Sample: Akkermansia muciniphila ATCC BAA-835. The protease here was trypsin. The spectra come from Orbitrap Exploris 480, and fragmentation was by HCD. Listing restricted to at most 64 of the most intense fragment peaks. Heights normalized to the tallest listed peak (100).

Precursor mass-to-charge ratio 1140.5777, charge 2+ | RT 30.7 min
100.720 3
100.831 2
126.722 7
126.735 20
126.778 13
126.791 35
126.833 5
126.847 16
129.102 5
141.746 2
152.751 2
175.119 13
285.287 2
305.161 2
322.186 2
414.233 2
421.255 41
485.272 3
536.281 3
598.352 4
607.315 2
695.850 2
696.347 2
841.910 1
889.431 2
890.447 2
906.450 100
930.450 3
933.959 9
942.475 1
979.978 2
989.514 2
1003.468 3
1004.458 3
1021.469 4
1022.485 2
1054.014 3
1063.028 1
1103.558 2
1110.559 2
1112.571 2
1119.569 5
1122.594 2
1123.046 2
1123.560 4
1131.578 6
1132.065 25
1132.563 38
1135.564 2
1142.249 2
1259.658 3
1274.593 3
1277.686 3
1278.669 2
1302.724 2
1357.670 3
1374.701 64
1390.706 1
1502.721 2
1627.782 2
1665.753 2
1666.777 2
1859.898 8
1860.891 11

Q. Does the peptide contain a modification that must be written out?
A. None.

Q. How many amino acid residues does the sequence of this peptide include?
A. The peptide has 20 residues.

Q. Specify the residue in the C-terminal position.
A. Arginine, written R.

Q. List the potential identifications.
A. GVKEAIYEVNRDPAMADVFR (secure)

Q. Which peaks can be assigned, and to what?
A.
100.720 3 ?
100.831 2 ?
126.722 7 ?
126.735 20 ?
126.778 13 ?
126.791 35 ?
126.833 5 ?
126.847 16 ?
129.102 5 a2
141.746 2 ?
152.751 2 ?
175.119 13 y1
285.287 2 ?
305.161 2 y2-NH3
322.186 2 y2
414.233 2 b4
421.255 41 y3
485.272 3 b5
536.281 3 y4
598.352 4 b6
607.315 2 y5
695.850 2 y12++
696.347 2 y12++ isotope
841.910 1 y14++
889.431 2 y8-NH3
890.447 2 b8
906.450 100 y8
930.450 3 b17++
933.959 9 y16++
942.475 1 ?
979.978 2 b18++
989.514 2 b9
1003.468 3 y9-H2O
1004.458 3 y9-NH3
1021.469 4 y9
1022.485 2 ?
1054.014 3 y18-NH3++
1063.028 1 ?
1103.558 2 b10
1110.559 2 ?
1112.571 2 ?
1119.569 5 ?
1122.594 2 ?
1123.046 2 ?
1123.560 4 ?
1131.578 6 precursor-H2O++
1132.065 25 precursor-NH3++
1132.563 38 precursor-NH3++ isotope
1135.564 2 ?
1142.249 2 ?
1259.658 3 b11
1274.593 3 y11-NH3
1277.686 3 ?
1278.669 2 ?
1302.724 2 ?
1357.670 3 b12-NH3
1374.701 64 b12
1390.706 1 y12
1502.721 2 y13-NH3
1627.782 2 ?
1665.753 2 y14-NH3
1666.777 2 ?
1859.898 8 b17
1860.891 11 b17 isotope

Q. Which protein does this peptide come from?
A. Beta-galactosidase (Amuc_1686, B2UM60), residues 603 to 622.